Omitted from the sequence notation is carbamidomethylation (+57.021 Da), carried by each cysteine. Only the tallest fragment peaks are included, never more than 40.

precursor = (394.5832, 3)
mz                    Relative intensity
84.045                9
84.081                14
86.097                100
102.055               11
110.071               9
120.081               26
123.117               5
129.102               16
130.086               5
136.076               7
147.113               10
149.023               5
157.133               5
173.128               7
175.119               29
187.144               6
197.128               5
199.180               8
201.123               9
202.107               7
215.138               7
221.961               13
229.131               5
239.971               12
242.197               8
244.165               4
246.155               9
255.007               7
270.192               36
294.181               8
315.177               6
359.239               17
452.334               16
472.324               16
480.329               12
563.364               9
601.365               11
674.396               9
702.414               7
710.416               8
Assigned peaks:
y1 +R	175.119
y2 +A	246.155
y3 +L	359.239
y4 +L	472.324
y5 +E	601.365
y6 +T	702.414
b2 +RI	270.192
b4 +PI	480.329
b6 +TE	710.416
y2-17	229.131
b5-18	563.364
a2	242.197
a4	452.334
internal IT-28	187.144
internal IT-18	197.128
internal IT	215.138
immonium E-18	84.045
immonium L/I	86.097
immonium E	102.055
Best hit: RIPITELLAR
Match confidence: 0.99
PTMs: none | Monoisotopic mass: 1180.7292 Da | Backbone bonds with an ion: 7 of 9 | Source protein: Mitochondrial-processing peptidase subunit beta (A0A3Q0KC72) | Protein's organism: Schistosoma mansoni | Neutral mass: 1180.728 Da

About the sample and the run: The material is from Schistosoma mansoni. Protein cleavage by trypsin.